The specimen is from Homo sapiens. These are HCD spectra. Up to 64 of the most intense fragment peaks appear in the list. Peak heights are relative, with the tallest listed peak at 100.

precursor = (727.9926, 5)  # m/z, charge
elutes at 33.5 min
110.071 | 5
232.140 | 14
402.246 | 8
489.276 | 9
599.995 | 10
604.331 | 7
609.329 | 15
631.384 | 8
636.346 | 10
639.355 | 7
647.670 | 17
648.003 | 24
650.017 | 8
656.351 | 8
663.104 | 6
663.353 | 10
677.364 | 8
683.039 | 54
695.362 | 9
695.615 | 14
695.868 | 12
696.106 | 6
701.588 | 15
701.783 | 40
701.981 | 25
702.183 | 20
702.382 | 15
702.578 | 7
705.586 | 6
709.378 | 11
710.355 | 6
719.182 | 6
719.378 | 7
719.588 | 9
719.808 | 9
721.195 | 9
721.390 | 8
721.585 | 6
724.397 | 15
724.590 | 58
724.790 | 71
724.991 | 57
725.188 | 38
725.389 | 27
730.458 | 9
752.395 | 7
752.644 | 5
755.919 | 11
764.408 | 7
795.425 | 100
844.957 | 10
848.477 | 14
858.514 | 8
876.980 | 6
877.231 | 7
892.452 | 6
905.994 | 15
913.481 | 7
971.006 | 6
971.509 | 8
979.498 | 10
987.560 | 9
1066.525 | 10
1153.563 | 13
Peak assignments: 631.384 = y5 | 730.458 = y6 +V | 858.514 = y7 +Q | 987.560 = y8 +E | 755.919 = y13++ | 848.477 = y15++ +GK | 905.994 = y16++ +D | 604.331 = y16+++ | 650.017 = y17+++ +H | 683.039 = y18+++ +V | 721.390 = y19+++ +D | 795.425 = b14++ | 844.957 = b15++ +V | 913.481 = b16++ +H | 609.329 = b16+++ | 971.006 = b17++ +D | 647.670 = b17+++ | 709.378 = b19+++ +GK | 724.397 = parent-H2O^5 | 724.590 = parent-NH3^5 | 110.071 = immonium H | 648.003 = b17+++ isotope | 724.790 = parent-NH3^5 isotope | 724.991 = parent-NH3^5 2nd isotope | 725.188 = parent-NH3^5 3rd isotope | 971.509 = b17++ isotope
What it could be:
  VTSSSRQIRTKVMDVHDGKVVSTHEQVLRTKN 0.90
Modifications: none | Chemical formula: C152H263N51O50S | Theoretical neutral mass: 3634.9326 Da | Intensity explained: 60% | Backbone bonds with an ion: 10 of 31 | From protein: Keratin, type I cytoskeletal 14 (KRT14, P02533) | Neutral mass: 3634.927 Da | Residues the ladder does not order: V1-M13, G18-K19, V20-H24, L28-N32